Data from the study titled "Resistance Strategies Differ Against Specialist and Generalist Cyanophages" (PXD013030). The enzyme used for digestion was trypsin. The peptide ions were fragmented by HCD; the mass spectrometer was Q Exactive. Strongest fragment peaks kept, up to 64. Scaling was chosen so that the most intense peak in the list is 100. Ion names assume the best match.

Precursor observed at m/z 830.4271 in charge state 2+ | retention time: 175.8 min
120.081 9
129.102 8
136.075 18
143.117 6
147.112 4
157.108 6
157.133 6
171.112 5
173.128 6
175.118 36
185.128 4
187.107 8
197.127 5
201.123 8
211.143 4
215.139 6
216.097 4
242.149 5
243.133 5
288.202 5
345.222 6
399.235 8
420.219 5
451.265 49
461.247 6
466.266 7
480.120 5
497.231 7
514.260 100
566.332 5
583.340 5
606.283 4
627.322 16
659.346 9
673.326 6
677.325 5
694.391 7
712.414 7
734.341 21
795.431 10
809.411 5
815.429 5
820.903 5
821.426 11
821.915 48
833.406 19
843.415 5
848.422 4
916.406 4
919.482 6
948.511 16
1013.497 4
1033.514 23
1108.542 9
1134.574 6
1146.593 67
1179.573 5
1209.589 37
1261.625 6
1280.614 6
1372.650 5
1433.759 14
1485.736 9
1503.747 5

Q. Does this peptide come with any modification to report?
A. No, there is none to report.

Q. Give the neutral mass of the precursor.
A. Using (m/z − 1.00728) × 2, the mass is 1658.840 Da.

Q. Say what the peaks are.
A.
136.075	immonium Y
157.108	y1-18
175.118	y1
211.143	int(LP)
215.139	int(LE-28)
243.133	int(LE)
288.202	y2
399.235	b3
451.265	y3
497.231	b4-17
514.260	b4
795.431	b7
821.426	precursor-18^2+
821.915	precursor-17^2+
1033.514	y9
1146.593	y10
1209.589	b11
1261.625	y11
1372.650	b12
1485.736	b13
1503.747	y13

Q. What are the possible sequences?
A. RLEDLPAPAMDYLR, probability 99%